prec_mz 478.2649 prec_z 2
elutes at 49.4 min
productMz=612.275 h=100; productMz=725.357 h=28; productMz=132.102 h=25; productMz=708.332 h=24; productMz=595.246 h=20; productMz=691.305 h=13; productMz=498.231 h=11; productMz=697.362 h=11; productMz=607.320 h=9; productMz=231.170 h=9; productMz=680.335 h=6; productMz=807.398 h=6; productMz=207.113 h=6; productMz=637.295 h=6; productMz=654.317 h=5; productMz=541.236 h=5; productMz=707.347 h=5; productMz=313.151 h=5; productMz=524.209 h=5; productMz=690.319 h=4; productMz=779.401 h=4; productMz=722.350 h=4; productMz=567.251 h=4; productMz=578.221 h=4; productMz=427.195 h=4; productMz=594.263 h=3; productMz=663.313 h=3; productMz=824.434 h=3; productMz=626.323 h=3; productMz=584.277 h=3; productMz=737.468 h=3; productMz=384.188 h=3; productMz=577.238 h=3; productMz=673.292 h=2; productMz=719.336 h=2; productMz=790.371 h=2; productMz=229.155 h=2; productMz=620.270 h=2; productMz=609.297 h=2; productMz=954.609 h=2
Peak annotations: 132.102: y1; 231.170: y2; 313.151: internal-PNT; 384.188: b4; 427.195: internal-PNTN; 498.231: b5; 541.236: internal-PNTNN; 584.277: a6; 594.263: b6-H2O; 595.246: b6-NH3; 612.275: b6; 654.317: internal-PNTNNL; 697.362: a7; 707.347: b7-H2O; 708.332: b7-NH3; 725.357: b7; 807.398: b8-NH3
Putative peptide: APNTNNLVI
Probability correct: 70%
Other contenders: DPRENIVI (prob. 30%)
Different peptides fit this precursor.

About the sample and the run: The specimen is from Homo sapiens. Sample conditions: strain: C1R.B*07:02; material: B-lymphoblastoid cells; genotype: transfected with HLA-B*07:02; treatment: uninfected; extract: HLA class I peptides immunopurified with W6/32 antibody; fraction: pool 6. No digest: the peptides were measured without adding a protease. The spectra were recorded on Q Exactive.